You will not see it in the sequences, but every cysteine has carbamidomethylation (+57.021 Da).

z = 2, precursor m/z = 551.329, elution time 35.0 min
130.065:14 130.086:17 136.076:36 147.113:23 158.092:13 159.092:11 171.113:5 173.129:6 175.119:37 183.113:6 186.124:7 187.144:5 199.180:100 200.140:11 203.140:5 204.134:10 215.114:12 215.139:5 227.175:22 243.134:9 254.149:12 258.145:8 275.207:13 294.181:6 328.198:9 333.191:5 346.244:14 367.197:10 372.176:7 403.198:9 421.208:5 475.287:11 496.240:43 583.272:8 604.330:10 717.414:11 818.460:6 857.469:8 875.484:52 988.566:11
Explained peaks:
y1	147.11
y2	275.21
y3	346.24
y4	475.29
y5	604.33
y6	717.41
y7	818.46
y8	875.48
y9	988.57
b2	227.18
y1-NH3	130.09
y8-H2O	857.47
a2	199.18
internal LG	171.11
internal TL-CO	187.14
internal AK	200.14
internal TL	215.14
internal LE	243.13
internal LEE	372.18
Peptide call: LLGTLEEAKK, probability 0.99
Modifications: none
Theoretical neutral mass: 1100.6441 Da
Protein: Clusterin (CLU, Q29482)
Protein's organism: Equus caballus
Neutral mass: 1100.643 Da

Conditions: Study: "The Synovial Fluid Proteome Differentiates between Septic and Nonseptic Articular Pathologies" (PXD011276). Species of origin: Equus caballus. Synovial fluid treated with hyaluronidase, low-abundance proteins enriched with ProteoMiner beads, on-bead trypsin digestion with RapiGest; nano-LC C18 2 h gradient, Q Exactive HF positive DDA top12 HCD; Progenesis QI label-free quantification. Conditions of this sample: material: synovial fluid; health: osteochondrosis; extract: ProteoMiner low-abundance protein enrichment, on-bead tryptic digest. Digestion of the proteins employed trypsin.